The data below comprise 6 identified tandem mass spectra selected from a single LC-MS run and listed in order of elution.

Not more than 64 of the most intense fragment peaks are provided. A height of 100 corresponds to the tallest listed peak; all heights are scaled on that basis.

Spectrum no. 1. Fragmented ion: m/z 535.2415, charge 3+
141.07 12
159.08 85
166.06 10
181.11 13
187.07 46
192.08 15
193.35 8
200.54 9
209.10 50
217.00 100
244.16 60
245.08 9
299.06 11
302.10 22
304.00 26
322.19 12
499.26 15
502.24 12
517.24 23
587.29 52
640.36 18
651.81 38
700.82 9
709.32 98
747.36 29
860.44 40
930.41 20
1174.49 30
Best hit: DADEGLESREEEPK (strong)
Modified residues: none
Monoisotopic mass: 1602.7009 Da
Matched intensity: 48%
Bond coverage: 5 of 13
Measured neutral mass: 1602.703 Da
Fragment annotation:
- y12 2+, 709.32
- a2, 159.08
- y2, 244.16
- y10 2+, 587.29
- b2, 187.07
- y11 2+, 651.81
- b3, 302.10
- y8 2+, 502.24
- int DE, 245.08

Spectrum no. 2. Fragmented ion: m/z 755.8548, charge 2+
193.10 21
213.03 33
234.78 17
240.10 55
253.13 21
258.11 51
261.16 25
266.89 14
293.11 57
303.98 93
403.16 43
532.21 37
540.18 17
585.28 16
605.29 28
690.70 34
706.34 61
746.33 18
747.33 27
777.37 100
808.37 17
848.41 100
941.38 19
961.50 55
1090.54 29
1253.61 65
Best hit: EQYELAATSEQGGK (very strong)
Modified residues: none
Monoisotopic mass: 1509.6947 Da
Matched intensity: 67%
Bond coverage: 8 of 13
Measured neutral mass: 1509.695 Da
Fragment annotation:
- y9, 848.41
- y8, 777.37
- y12, 1253.61
- y7, 706.34
- int YE, 293.11
- b2-H2O, 240.10
- y10, 961.50
- b2, 258.11
- b3-H2O, 403.16
- b4-H2O, 532.21
- y11, 1090.54
- y6, 605.29
- y3, 261.16

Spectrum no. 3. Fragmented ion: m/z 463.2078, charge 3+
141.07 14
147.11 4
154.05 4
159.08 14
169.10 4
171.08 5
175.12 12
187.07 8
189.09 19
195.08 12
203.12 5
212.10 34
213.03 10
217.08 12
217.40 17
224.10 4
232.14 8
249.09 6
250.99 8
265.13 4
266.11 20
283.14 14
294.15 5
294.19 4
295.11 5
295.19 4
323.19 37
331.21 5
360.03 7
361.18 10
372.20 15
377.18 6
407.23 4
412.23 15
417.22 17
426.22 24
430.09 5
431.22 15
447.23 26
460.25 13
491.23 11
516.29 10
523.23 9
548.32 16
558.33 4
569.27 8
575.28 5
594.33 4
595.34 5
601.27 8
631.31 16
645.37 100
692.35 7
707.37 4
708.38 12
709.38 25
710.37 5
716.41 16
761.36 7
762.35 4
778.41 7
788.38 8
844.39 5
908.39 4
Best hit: GEGVHM(ox)WDVEGR (strong)
Modified residues: oxidation on M6
Monoisotopic mass: 1386.5986 Da
Matched intensity: 16%
Bond coverage: 9 of 11
Measured neutral mass: 1386.602 Da
Fragment annotation:
- a2, 159.08
- y4, 460.25
- y1, 175.12
- y8-CH4SO 2+, 491.23
- y3, 361.18
- y8 2+, 523.23
- y10 2+, 601.27
- y10-CH4SO 2+, 569.27
- b2, 187.07
- y2, 232.14
- y6, 761.36
- y7-CH4SO, 844.39
- y5, 575.28
- y7, 908.39

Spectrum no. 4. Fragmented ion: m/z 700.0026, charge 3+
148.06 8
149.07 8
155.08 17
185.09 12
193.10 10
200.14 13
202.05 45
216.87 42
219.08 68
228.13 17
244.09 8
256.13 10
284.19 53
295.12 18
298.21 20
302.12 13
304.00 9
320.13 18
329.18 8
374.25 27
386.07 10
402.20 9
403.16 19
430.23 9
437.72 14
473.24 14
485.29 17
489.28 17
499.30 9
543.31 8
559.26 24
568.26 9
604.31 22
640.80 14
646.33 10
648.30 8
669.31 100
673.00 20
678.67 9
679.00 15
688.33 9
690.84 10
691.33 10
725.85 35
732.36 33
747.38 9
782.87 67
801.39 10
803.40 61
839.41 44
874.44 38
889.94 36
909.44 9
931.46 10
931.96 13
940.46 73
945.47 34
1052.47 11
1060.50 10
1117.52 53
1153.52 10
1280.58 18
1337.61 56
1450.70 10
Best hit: AM(ox)TTLNIGYGDAAAQDDARK (very strong)
Modified residues: oxidation on M2
Monoisotopic mass: 2096.9797 Da
Matched intensity: 74%
Bond coverage: 16 of 19
Measured neutral mass: 2096.986 Da
Fragment annotation:
- y13 2+, 669.31
- y18 2+, 940.46
- b2, 219.08
- y15 2+, 782.87
- y7, 803.40
- y13, 1337.61
- y11, 1117.52
- y16 2+, 839.41
- y8, 874.44
- y17 2+, 889.94
- y14 2+, 725.85
- y9, 945.47
- y6, 732.36
- y3, 374.25
- y11 2+, 559.26
- y5, 604.31
- b4-H2O, 403.16
- y12, 1280.58
- b3, 320.13
- int LN, 228.13
- b2-CH4SO, 155.08
- y4, 489.28
- precursor-CH4SO 3+ 13C, 679.00
- y12 2+, 640.80
- y9 2+, 473.24
- y8 2+, 437.72
- int LN-CO, 200.14
- b3-H2O, 302.12
- y18-NH3 2+, 931.96
- y10, 1060.50
- b3-CH4SO, 256.13
- y14, 1450.70
- b11, 1153.52
- y18-H2O 2+, 931.46
- b8-NH3, 801.39
- int TTLN, 430.23
- y7 2+, 402.20
- precursor-CH4SO 3+, 678.67
- int QD, 244.09
- b6, 648.30

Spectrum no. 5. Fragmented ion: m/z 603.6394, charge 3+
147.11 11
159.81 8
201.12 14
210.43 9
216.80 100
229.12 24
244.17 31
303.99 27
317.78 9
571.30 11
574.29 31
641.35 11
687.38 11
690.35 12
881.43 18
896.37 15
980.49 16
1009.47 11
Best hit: NPDTQPGGELLLGGTDPK (strong)
Modified residues: none
Monoisotopic mass: 1807.8952 Da
Matched intensity: 30%
Bond coverage: 6 of 17
Measured neutral mass: 1807.896 Da
Fragment annotation:
- y6, 574.29
- y2, 244.17
- b9, 896.37
- y7, 687.38
- y1, 147.11
- b10, 1009.47

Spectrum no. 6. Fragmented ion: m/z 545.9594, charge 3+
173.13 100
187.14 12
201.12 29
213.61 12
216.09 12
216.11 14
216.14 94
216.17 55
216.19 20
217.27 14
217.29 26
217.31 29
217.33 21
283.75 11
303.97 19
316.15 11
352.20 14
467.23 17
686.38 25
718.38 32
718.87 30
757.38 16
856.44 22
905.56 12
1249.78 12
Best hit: SLDLTHIVAM(ox)IHNR (strong)
Modified residues: oxidation on M10
Monoisotopic mass: 1634.8563 Da
Matched intensity: 40%
Bond coverage: 5 of 13
Measured neutral mass: 1634.856 Da
Fragment annotation:
- a2, 173.13
- y12 2+, 718.38
- b2, 201.12
- y12-CH4SO 2+, 686.38
- y7, 856.44
- y6, 757.38
- int LTH, 352.20
- y3 2+, 213.61
- b3, 316.15

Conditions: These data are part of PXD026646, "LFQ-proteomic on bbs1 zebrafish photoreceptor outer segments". Organism(s): Danio rerio. Outer segments isolated from dissected retinae, sucrose gradient enrichment, iST kit digestion (trypsin), iRT spike-in; nanoLC C18 (M-Class) on Q Exactive HF-X, DDA top20 HCD, label-free quantification. Conditions of this sample: material: photoreceptor outer segments (retina); genotype: bbs1 knockout; time: adult, 5 months; extract: sucrose gradient enriched outer segments. Digestion: trypsin. Fragment ions were generated by HCD.